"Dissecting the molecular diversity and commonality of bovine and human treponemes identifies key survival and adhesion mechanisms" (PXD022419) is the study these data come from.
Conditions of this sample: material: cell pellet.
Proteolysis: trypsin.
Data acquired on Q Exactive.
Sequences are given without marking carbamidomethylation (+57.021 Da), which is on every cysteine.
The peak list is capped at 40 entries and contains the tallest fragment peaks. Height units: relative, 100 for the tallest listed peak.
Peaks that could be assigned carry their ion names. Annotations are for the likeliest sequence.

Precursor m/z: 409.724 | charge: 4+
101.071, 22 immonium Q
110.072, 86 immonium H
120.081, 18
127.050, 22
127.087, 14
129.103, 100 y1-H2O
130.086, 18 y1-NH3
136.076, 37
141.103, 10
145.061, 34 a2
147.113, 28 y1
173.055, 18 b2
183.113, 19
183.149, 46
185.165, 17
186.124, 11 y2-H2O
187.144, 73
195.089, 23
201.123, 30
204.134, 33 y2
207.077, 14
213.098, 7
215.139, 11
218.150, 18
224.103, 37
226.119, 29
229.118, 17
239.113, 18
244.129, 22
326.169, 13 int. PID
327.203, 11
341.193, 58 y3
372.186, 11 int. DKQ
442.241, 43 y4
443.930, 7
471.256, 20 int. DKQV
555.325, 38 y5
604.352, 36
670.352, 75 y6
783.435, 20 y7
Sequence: N[+0.9840]GPIDKQVLDLTHGK
Conf.: 95%
Also possible: none found
Mods: deamidation on N1; Chemical formula: C71H118N20O24; Calculated mass: 1634.8628 Da; Share of listed intensity explained: 54%; Cleavages seen: 8 of 14; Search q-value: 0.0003; Neutral mass: 1634.867 Da; Order not shown by the fragments: N1-G2, P3-V8